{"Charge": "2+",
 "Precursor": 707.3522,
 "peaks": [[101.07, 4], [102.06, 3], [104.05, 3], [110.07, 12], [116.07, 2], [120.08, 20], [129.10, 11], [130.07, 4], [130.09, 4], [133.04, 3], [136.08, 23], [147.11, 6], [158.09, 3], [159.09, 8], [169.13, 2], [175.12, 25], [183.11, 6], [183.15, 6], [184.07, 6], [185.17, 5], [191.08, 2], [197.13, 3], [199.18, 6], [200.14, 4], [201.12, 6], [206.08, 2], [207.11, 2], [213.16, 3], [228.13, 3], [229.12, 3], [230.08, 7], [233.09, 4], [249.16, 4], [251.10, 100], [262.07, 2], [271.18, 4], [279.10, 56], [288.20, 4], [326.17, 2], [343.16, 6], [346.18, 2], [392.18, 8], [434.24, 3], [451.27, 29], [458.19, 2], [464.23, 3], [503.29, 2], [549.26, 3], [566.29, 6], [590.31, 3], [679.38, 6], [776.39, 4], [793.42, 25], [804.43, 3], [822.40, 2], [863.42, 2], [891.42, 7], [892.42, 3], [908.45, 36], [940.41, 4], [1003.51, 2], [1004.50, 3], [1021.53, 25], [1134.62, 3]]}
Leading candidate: FSNGGFTLGAMVGR (60%)
Precursor neutral mass: 1412.690 Da
Fragment matches: 175.12 [y_1], 120.08 [imm. F], 158.09 [y_1-NH3], 104.05 [imm. M], 590.31 [y_6], 804.43 [y_8], 207.11 [a_2], 863.42 [b_9-H2O]

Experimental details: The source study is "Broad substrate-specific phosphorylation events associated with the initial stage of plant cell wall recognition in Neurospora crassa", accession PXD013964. Sample from Neurospora crassa. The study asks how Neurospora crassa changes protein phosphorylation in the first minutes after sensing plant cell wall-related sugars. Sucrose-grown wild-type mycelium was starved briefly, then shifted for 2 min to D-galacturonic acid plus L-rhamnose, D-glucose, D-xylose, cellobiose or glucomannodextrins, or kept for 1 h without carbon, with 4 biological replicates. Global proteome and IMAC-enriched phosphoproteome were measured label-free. Recorded for this sample: strain: FGSC 2489; genotype: wild type; medium: Vogel's salts, pre-grown on 2% sucrose; treatment: D-galacturonic acid + L-rhamnose; dose: 1 mM each; time: 2 minute. The protein sample was treated with trypsin for digestion. Mass spectrometer: Q Exactive.